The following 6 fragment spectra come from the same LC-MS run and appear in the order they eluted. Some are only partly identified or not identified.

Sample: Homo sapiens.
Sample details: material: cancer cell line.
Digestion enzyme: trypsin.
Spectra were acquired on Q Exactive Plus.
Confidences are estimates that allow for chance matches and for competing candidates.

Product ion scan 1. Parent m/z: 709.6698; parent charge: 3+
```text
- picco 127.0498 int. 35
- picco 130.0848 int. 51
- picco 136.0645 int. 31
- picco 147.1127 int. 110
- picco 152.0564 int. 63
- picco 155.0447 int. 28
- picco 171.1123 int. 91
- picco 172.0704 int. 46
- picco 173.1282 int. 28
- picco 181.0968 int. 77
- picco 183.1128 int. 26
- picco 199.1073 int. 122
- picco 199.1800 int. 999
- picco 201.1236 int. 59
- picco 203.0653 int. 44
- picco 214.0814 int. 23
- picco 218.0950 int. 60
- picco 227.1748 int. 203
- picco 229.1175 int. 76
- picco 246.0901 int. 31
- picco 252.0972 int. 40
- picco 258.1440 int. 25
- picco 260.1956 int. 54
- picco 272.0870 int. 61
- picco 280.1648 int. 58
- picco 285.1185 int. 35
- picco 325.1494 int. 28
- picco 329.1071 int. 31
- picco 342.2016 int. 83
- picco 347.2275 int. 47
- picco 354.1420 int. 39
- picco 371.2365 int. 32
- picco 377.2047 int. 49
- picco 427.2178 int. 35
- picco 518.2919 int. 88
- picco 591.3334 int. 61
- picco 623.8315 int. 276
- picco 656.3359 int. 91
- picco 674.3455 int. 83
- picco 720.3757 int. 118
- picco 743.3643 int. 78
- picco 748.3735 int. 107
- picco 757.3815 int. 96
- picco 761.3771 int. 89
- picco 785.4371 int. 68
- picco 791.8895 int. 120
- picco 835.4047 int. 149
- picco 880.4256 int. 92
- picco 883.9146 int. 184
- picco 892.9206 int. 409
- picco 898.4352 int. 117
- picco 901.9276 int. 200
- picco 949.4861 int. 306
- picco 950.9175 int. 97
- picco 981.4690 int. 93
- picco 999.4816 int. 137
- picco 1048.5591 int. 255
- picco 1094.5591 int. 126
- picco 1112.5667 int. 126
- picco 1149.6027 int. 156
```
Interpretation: LIDSSGSASVLTHSS[+79.9663]SGNSLK
Chance of being right: 0.50
Other possibilities: LIDSSGSASVLTHSSS[+79.9663]GNSLK - 0.35; LIDSSGSASVLTHS[+79.9663]SSGNSLK - 0.10
Annotated peaks (best match):
```text
- picco 127.0498 int. 35 none
- picco 130.0848 int. 51 y1-NH3
- picco 136.0645 int. 31 none
- picco 147.1127 int. 110 y1
- picco 152.0564 int. 63 none
- picco 155.0447 int. 28 none
- picco 171.1123 int. 91 none
- picco 172.0704 int. 46 none
- picco 173.1282 int. 28 none
- picco 181.0968 int. 77 none
- picco 183.1128 int. 26 none
- picco 199.1073 int. 122 none
- picco 199.1800 int. 999 a2
- picco 201.1236 int. 59 none
- picco 203.0653 int. 44 none
- picco 214.0814 int. 23 none
- picco 218.0950 int. 60 none
- picco 227.1748 int. 203 b2
- picco 229.1175 int. 76 none
- picco 246.0901 int. 31 none
- picco 252.0972 int. 40 none
- picco 258.1440 int. 25 int(ASV)
- picco 260.1956 int. 54 y2
- picco 272.0870 int. 61 none
- picco 280.1648 int. 58 none
- picco 285.1185 int. 35 none
- picco 325.1494 int. 28 none
- picco 329.1071 int. 31 none
- picco 342.2016 int. 83 b3
- picco 347.2275 int. 47 y3
- picco 354.1420 int. 39 none
- picco 371.2365 int. 32 none
- picco 377.2047 int. 49 none
- picco 427.2178 int. 35 none
- picco 518.2919 int. 88 y5
- picco 591.3334 int. 61 none
- picco 623.8315 int. 276 none
- picco 656.3359 int. 91 none
- picco 674.3455 int. 83 y7-H3PO4
- picco 720.3757 int. 118 none
- picco 743.3643 int. 78 none
- picco 748.3735 int. 107 none
- picco 757.3815 int. 96 y16-H3PO4 2+
- picco 761.3771 int. 89 y8-H3PO4
- picco 785.4371 int. 68 none
- picco 791.8895 int. 120 none
- picco 835.4047 int. 149 none
- picco 880.4256 int. 92 none
- picco 883.9146 int. 184 none
- picco 892.9206 int. 409 none
- picco 898.4352 int. 117 y9-H3PO4
- picco 901.9276 int. 200 y19-H3PO4 2+
- picco 949.4861 int. 306 none
- picco 950.9175 int. 97 y19 2+
- picco 981.4690 int. 93 none
- picco 999.4816 int. 137 y10-H3PO4
- picco 1048.5591 int. 255 none
- picco 1094.5591 int. 126 none
- picco 1112.5667 int. 126 y11-H3PO4
- picco 1149.6027 int. 156 none
```

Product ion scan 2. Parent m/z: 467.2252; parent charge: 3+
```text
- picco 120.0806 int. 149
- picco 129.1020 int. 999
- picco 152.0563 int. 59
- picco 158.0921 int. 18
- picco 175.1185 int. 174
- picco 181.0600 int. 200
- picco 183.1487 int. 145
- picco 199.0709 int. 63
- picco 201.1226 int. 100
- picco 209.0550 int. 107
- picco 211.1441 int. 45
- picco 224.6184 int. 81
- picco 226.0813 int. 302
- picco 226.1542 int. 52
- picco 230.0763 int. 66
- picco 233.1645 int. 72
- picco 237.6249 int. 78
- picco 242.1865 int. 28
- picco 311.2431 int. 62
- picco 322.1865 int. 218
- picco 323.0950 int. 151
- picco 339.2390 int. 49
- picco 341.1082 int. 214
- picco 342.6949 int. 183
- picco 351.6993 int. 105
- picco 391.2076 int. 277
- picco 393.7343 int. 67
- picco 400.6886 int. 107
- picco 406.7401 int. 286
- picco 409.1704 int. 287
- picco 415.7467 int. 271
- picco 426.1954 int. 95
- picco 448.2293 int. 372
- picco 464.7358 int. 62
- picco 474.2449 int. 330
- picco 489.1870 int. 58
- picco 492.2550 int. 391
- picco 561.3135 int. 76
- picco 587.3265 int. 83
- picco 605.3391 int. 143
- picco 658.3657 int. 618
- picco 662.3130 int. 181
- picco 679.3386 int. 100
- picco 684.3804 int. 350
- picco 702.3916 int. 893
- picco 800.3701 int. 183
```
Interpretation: ENDIKPLTS[+79.9663]FR
Chance of being right: 0.99
Other possibilities: none
Molecular formula: C58H95N16O22P; Monoisotopic mass: 1398.6544 Da; Intensity explained: 45%
Annotated peaks:
```text
- picco 120.0806 int. 149 immonium F
- picco 129.1020 int. 999 none
- picco 152.0563 int. 59 none
- picco 158.0921 int. 18 y1-NH3
- picco 175.1185 int. 174 y1
- picco 181.0600 int. 200 none
- picco 183.1487 int. 145 int(PL-CO)
- picco 199.0709 int. 63 none
- picco 201.1226 int. 100 none
- picco 209.0550 int. 107 none
- picco 211.1441 int. 45 int(PL)
- picco 224.6184 int. 81 none
- picco 226.0813 int. 302 b2-H2O
- picco 226.1542 int. 52 int(KP)
- picco 230.0763 int. 66 int(ND)
- picco 233.1645 int. 72 none
- picco 237.6249 int. 78 none
- picco 242.1865 int. 28 int(IK)
- picco 311.2431 int. 62 none
- picco 322.1865 int. 218 y2
- picco 323.0950 int. 151 none
- picco 339.2390 int. 49 int(IKP)
- picco 341.1082 int. 214 b3-H2O
- picco 342.6949 int. 183 none
- picco 351.6993 int. 105 y6-H3PO4 2+
- picco 391.2076 int. 277 y3-H3PO4
- picco 393.7343 int. 67 none
- picco 400.6886 int. 107 y6 2+
- picco 406.7401 int. 286 none
- picco 409.1704 int. 287 none
- picco 415.7467 int. 271 y7-H3PO4 2+
- picco 426.1954 int. 95 none
- picco 448.2293 int. 372 none
- picco 464.7358 int. 62 y7 2+
- picco 474.2449 int. 330 none
- picco 489.1870 int. 58 y3
- picco 492.2550 int. 391 y4-H3PO4
- picco 561.3135 int. 76 none
- picco 587.3265 int. 83 none
- picco 605.3391 int. 143 y5-H3PO4
- picco 658.3657 int. 618 none
- picco 662.3130 int. 181 none
- picco 679.3386 int. 100 b6-H2O
- picco 684.3804 int. 350 none
- picco 702.3916 int. 893 y6-H3PO4
- picco 800.3701 int. 183 y6
```

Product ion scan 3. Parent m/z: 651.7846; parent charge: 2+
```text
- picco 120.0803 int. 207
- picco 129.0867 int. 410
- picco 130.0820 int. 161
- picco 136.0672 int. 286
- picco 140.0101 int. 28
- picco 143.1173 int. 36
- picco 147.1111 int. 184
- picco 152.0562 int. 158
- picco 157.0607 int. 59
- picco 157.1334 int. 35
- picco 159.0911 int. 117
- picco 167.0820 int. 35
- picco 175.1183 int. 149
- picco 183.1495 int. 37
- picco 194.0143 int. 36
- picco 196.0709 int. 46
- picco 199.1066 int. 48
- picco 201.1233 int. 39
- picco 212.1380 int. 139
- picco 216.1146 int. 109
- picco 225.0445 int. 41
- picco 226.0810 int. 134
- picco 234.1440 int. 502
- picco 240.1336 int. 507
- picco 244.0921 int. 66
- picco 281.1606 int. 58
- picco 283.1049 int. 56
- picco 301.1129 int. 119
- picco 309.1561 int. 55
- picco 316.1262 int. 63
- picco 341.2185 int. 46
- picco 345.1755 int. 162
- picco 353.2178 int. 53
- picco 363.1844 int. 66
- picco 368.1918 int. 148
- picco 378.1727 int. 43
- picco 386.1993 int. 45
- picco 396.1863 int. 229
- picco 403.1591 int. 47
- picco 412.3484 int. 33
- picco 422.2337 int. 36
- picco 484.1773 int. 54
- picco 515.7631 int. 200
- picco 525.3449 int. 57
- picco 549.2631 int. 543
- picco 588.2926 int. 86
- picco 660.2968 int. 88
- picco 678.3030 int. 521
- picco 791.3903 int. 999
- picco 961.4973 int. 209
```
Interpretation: SSS[+79.9663]GLLEWESK
Chance of being right: 0.50
Other possibilities: SS[+79.9663]SGLLEWESK - 0.25; S[+79.9663]SSGLLEWESK - 0.25
Annotated peaks (best match):
```text
- picco 120.0803 int. 207 none
- picco 129.0867 int. 410 none
- picco 130.0820 int. 161 none
- picco 136.0672 int. 286 none
- picco 140.0101 int. 28 none
- picco 143.1173 int. 36 none
- picco 147.1111 int. 184 y1
- picco 152.0562 int. 158 none
- picco 157.0607 int. 59 b2-H2O
- picco 157.1334 int. 35 none
- picco 159.0911 int. 117 immonium W
- picco 167.0820 int. 35 none
- picco 175.1183 int. 149 none
- picco 183.1495 int. 37 none
- picco 194.0143 int. 36 none
- picco 196.0709 int. 46 none
- picco 199.1066 int. 48 none
- picco 201.1233 int. 39 none
- picco 212.1380 int. 139 none
- picco 216.1146 int. 109 none
- picco 225.0445 int. 41 none
- picco 226.0810 int. 134 none
- picco 234.1440 int. 502 y2
- picco 240.1336 int. 507 none
- picco 244.0921 int. 66 b3-H3PO4
- picco 281.1606 int. 58 none
- picco 283.1049 int. 56 none
- picco 301.1129 int. 119 b4-H3PO4
- picco 309.1561 int. 55 none
- picco 316.1262 int. 63 int(EW)
- picco 341.2185 int. 46 none
- picco 345.1755 int. 162 y3-H2O
- picco 353.2178 int. 53 none
- picco 363.1844 int. 66 y3
- picco 368.1918 int. 148 none
- picco 378.1727 int. 43 none
- picco 386.1993 int. 45 none
- picco 396.1863 int. 229 none
- picco 403.1591 int. 47 int(WES)
- picco 412.3484 int. 33 none
- picco 422.2337 int. 36 none
- picco 484.1773 int. 54 none
- picco 515.7631 int. 200 y9-H3PO4 2+
- picco 525.3449 int. 57 none
- picco 549.2631 int. 543 y4
- picco 588.2926 int. 86 none
- picco 660.2968 int. 88 y5-H2O
- picco 678.3030 int. 521 y5
- picco 791.3903 int. 999 y6
- picco 961.4973 int. 209 y8
```

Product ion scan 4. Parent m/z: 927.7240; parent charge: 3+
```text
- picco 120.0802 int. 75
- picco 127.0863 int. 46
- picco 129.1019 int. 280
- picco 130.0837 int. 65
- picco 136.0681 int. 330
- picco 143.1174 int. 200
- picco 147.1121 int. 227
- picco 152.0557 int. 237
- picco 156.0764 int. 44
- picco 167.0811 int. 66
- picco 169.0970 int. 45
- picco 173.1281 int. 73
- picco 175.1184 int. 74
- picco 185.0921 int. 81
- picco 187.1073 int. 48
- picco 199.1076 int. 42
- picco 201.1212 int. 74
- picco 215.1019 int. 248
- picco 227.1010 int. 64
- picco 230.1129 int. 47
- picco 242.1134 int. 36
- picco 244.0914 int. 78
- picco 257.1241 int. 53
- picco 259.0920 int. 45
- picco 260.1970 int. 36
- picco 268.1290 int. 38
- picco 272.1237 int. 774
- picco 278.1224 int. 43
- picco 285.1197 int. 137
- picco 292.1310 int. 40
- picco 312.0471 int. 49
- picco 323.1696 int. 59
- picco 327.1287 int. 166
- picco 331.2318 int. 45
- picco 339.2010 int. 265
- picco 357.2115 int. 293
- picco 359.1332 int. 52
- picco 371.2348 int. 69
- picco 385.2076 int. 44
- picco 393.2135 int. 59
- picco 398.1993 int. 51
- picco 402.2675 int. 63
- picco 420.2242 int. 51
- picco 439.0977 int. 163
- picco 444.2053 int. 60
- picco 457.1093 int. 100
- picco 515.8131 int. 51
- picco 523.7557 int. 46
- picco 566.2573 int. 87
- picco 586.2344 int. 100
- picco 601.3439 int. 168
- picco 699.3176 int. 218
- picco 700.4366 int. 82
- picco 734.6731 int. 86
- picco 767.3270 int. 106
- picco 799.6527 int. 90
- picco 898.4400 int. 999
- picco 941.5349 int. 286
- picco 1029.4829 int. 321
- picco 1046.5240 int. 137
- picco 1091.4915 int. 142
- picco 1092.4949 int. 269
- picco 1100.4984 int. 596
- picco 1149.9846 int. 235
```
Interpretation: VDGIPNDS[+79.9663]S[+79.9663]DSEMEDKTTANLAALK
Chance of being right: 0.20
Other possibilities: VDGIPNDSS[+79.9663]DS[+79.9663]EMEDKTTANLAALK - 0.20; VDGIPNDS[+79.9663]SDS[+79.9663]EMEDKTTANLAALK - 0.15; VDGIPNDSSDSEMEDKT[+79.9663]T[+79.9663]ANLAALK - 0.15
Annotated peaks (best match):
```text
- picco 120.0802 int. 75 none
- picco 127.0863 int. 46 none
- picco 129.1019 int. 280 y1-H2O
- picco 130.0837 int. 65 y1-NH3
- picco 136.0681 int. 330 none
- picco 143.1174 int. 200 none
- picco 147.1121 int. 227 y1
- picco 152.0557 int. 237 none
- picco 156.0764 int. 44 none
- picco 167.0811 int. 66 none
- picco 169.0970 int. 45 none
- picco 173.1281 int. 73 none
- picco 175.1184 int. 74 none
- picco 185.0921 int. 81 none
- picco 187.1073 int. 48 a2
- picco 199.1076 int. 42 none
- picco 201.1212 int. 74 none
- picco 215.1019 int. 248 b2
- picco 227.1010 int. 64 none
- picco 230.1129 int. 47 none
- picco 242.1134 int. 36 none
- picco 244.0914 int. 78 none
- picco 257.1241 int. 53 none
- picco 259.0920 int. 45 none
- picco 260.1970 int. 36 y2
- picco 268.1290 int. 38 none
- picco 272.1237 int. 774 b3
- picco 278.1224 int. 43 none
- picco 285.1197 int. 137 none
- picco 292.1310 int. 40 none
- picco 312.0471 int. 49 none
- picco 323.1696 int. 59 none
- picco 327.1287 int. 166 int(PND)
- picco 331.2318 int. 45 y3
- picco 339.2010 int. 265 none
- picco 357.2115 int. 293 a4
- picco 359.1332 int. 52 none
- picco 371.2348 int. 69 none
- picco 385.2076 int. 44 b4
- picco 393.2135 int. 59 none
- picco 398.1993 int. 51 none
- picco 402.2675 int. 63 y4
- picco 420.2242 int. 51 none
- picco 439.0977 int. 163 none
- picco 444.2053 int. 60 none
- picco 457.1093 int. 100 none
- picco 515.8131 int. 51 y10 2+
- picco 523.7557 int. 46 none
- picco 566.2573 int. 87 none
- picco 586.2344 int. 100 none
- picco 601.3439 int. 168 none
- picco 699.3176 int. 218 none
- picco 700.4366 int. 82 y7
- picco 734.6731 int. 86 none
- picco 767.3270 int. 106 none
- picco 799.6527 int. 90 none
- picco 898.4400 int. 999 none
- picco 941.5349 int. 286 none
- picco 1029.4829 int. 321 none
- picco 1046.5240 int. 137 none
- picco 1091.4915 int. 142 none
- picco 1092.4949 int. 269 none
- picco 1100.4984 int. 596 none
- picco 1149.9846 int. 235 y21-H3PO4 2+
```

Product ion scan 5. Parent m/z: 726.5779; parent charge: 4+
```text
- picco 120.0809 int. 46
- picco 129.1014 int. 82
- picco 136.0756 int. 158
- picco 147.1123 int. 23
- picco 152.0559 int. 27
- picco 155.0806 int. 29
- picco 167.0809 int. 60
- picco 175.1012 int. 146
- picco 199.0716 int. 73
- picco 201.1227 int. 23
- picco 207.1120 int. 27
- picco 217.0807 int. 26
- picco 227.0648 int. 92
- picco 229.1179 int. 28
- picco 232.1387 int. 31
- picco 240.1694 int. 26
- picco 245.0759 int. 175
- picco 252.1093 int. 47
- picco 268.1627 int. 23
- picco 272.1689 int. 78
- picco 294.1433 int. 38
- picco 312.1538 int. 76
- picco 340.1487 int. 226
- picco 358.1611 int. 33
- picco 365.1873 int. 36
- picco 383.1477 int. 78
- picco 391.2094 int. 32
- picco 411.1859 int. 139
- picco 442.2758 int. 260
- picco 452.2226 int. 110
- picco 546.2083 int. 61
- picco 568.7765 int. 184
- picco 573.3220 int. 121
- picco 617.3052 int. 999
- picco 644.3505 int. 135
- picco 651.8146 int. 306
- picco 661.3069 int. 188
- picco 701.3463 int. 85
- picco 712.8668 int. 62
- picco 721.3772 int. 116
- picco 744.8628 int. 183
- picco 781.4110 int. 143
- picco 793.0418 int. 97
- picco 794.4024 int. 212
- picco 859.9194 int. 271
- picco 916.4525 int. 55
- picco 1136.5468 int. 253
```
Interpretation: EDLAYMNHIMVSVS[+79.9663]PPEEHAMPIGR
Chance of being right: 0.98
Other possibilities: none
Molecular formula: C122H192N33O41PS3; Monoisotopic mass: 2902.2853 Da; Intensity explained: 77%
Annotated peaks:
```text
- picco 120.0809 int. 46 none
- picco 129.1014 int. 82 none
- picco 136.0756 int. 158 immonium Y
- picco 147.1123 int. 23 none
- picco 152.0559 int. 27 none
- picco 155.0806 int. 29 none
- picco 167.0809 int. 60 none
- picco 175.1012 int. 146 none
- picco 199.0716 int. 73 none
- picco 201.1227 int. 23 int(DL-CO)
- picco 207.1120 int. 27 none
- picco 217.0807 int. 26 a2
- picco 227.0648 int. 92 b2-H2O
- picco 229.1179 int. 28 int(DL)
- picco 232.1387 int. 31 y2
- picco 240.1694 int. 26 none
- picco 245.0759 int. 175 b2
- picco 252.1093 int. 47 int(NH)
- picco 268.1627 int. 23 int(PIG)
- picco 272.1689 int. 78 none
- picco 294.1433 int. 38 none
- picco 312.1538 int. 76 none
- picco 340.1487 int. 226 b3-H2O
- picco 358.1611 int. 33 b3
- picco 365.1873 int. 36 none
- picco 383.1477 int. 78 int(MNH)
- picco 391.2094 int. 32 y7 2+
- picco 411.1859 int. 139 b4-H2O
- picco 442.2758 int. 260 y4
- picco 452.2226 int. 110 none
- picco 546.2083 int. 61 int(YMNH)
- picco 568.7765 int. 184 y10 2+
- picco 573.3220 int. 121 y5
- picco 617.3052 int. 999 y11 2+
- picco 644.3505 int. 135 y6
- picco 651.8146 int. 306 y12-H3PO4 2+
- picco 661.3069 int. 188 none
- picco 701.3463 int. 85 y13-H3PO4 2+
- picco 712.8668 int. 62 none
- picco 721.3772 int. 116 none
- picco 744.8628 int. 183 y14-H3PO4 2+
- picco 781.4110 int. 143 y7
- picco 793.0418 int. 97 none
- picco 794.4024 int. 212 y15-H3PO4 2+
- picco 859.9194 int. 271 y16-H3PO4 2+
- picco 916.4525 int. 55 y17-H3PO4 2+
- picco 1136.5468 int. 253 y10
```

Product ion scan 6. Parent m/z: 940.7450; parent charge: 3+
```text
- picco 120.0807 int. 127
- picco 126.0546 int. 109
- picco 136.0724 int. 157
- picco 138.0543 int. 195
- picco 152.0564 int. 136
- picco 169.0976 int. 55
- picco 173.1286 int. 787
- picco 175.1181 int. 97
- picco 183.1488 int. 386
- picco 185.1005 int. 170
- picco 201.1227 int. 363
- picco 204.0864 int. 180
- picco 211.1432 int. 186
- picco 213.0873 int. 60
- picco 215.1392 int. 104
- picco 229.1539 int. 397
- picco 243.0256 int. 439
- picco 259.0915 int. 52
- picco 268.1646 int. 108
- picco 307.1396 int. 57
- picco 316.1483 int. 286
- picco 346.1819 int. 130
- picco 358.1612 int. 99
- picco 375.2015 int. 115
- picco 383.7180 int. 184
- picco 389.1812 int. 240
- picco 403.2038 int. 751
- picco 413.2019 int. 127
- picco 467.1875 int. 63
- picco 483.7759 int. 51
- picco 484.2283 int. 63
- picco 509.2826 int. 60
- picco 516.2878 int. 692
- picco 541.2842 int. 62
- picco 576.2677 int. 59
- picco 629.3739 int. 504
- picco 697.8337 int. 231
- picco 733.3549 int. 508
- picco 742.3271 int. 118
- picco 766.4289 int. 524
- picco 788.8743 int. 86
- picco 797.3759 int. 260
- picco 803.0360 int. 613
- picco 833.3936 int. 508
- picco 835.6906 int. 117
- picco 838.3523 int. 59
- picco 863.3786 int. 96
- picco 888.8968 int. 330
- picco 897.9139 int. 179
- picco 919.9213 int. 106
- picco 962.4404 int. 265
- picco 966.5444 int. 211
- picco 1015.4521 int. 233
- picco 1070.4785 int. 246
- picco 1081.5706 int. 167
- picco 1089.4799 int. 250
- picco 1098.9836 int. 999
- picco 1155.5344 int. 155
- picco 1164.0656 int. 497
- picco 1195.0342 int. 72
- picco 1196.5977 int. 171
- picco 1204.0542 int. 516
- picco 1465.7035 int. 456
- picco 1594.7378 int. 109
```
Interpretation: SLDPLGSEEEAEAS[+79.9663]EDDSLHLLGGGGR
Chance of being right: 0.99
Other possibilities: none
Molecular formula: C112H179N32O51P; Monoisotopic mass: 2819.2135 Da; Intensity explained: 65%
Annotated peaks:
```text
- picco 120.0807 int. 127 none
- picco 126.0546 int. 109 none
- picco 136.0724 int. 157 none
- picco 138.0543 int. 195 none
- picco 152.0564 int. 136 none
- picco 169.0976 int. 55 none
- picco 173.1286 int. 787 a2
- picco 175.1181 int. 97 y1
- picco 183.1488 int. 386 int(PL-CO)
- picco 185.1005 int. 170 none
- picco 201.1227 int. 363 b2
- picco 204.0864 int. 180 none
- picco 211.1432 int. 186 int(PL)
- picco 213.0873 int. 60 int(DP)
- picco 215.1392 int. 104 none
- picco 229.1539 int. 397 none
- picco 243.0256 int. 439 none
- picco 259.0915 int. 52 int(EE)
- picco 268.1646 int. 108 int(PLG)
- picco 307.1396 int. 57 none
- picco 316.1483 int. 286 b3
- picco 346.1819 int. 130 y4
- picco 358.1612 int. 99 none
- picco 375.2015 int. 115 y8-NH3 2+
- picco 383.7180 int. 184 y8 2+
- picco 389.1812 int. 240 none
- picco 403.2038 int. 751 y5
- picco 413.2019 int. 127 b4
- picco 467.1875 int. 63 none
- picco 483.7759 int. 51 y10 2+
- picco 484.2283 int. 63 none
- picco 509.2826 int. 60 none
- picco 516.2878 int. 692 y6
- picco 541.2842 int. 62 y11 2+
- picco 576.2677 int. 59 none
- picco 629.3739 int. 504 y7
- picco 697.8337 int. 231 y14-H3PO4 2+
- picco 733.3549 int. 508 y15-H3PO4 2+
- picco 742.3271 int. 118 none
- picco 766.4289 int. 524 y8
- picco 788.8743 int. 86 none
- picco 797.3759 int. 260 none
- picco 803.0360 int. 613 none
- picco 833.3936 int. 508 y17-H3PO4 2+
- picco 835.6906 int. 117 y24 3+
- picco 838.3523 int. 59 y16-NH3 2+
- picco 863.3786 int. 96 none
- picco 888.8968 int. 330 none
- picco 897.9139 int. 179 y18-H3PO4 2+
- picco 919.9213 int. 106 none
- picco 962.4404 int. 265 y19-H3PO4 2+
- picco 966.5444 int. 211 y10
- picco 1015.4521 int. 233 none
- picco 1070.4785 int. 246 y21-H3PO4 2+
- picco 1081.5706 int. 167 y11
- picco 1089.4799 int. 250 none
- picco 1098.9836 int. 999 y22-H3PO4 2+
- picco 1155.5344 int. 155 none
- picco 1164.0656 int. 497 none
- picco 1195.0342 int. 72 none
- picco 1196.5977 int. 171 y12
- picco 1204.0542 int. 516 y24-H3PO4 2+
- picco 1465.7035 int. 456 y15-H3PO4
- picco 1594.7378 int. 109 y16-H3PO4
```